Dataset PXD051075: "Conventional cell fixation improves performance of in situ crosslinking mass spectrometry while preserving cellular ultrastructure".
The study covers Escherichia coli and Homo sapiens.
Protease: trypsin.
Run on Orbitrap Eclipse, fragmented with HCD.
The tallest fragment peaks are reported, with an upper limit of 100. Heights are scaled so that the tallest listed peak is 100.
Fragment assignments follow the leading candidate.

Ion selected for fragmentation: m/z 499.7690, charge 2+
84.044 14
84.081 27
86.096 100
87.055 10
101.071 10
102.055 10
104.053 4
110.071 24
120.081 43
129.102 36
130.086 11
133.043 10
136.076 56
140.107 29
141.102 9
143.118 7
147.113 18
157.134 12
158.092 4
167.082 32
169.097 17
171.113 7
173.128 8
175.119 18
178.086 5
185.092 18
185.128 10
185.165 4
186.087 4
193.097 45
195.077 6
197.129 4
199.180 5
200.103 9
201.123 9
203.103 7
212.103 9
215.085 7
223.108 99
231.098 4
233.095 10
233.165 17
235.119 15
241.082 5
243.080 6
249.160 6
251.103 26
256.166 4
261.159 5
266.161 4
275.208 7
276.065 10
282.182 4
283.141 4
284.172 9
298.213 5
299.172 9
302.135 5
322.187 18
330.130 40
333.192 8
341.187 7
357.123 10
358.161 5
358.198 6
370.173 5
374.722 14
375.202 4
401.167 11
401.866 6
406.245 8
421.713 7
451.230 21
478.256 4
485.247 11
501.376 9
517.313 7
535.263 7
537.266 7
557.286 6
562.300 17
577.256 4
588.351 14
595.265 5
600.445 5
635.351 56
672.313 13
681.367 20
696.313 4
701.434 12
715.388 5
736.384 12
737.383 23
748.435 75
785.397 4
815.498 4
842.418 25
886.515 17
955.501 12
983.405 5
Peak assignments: imm E-H2O 84.044, imm L/I 86.096, imm E 102.055, imm F 120.081, imm Y 136.076, y1-NH3 158.092, y1 175.119, a2 223.108, b2-H2O 233.095, b2 251.103, y2 322.187, y5 2+ 374.722, y3 451.230, y4 635.351, y5 748.435
Sequence: SYLK[+56.0262]EFR
Reliability: strong, 90%
Modifications: propionylation on K4; Precursor error: +0.2 ppm; Matched intensity: 38%; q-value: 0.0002; From protein: Very-long-chain enoyl-CoA reductase (TECR, Q9NZ01); Taxon: Homo sapiens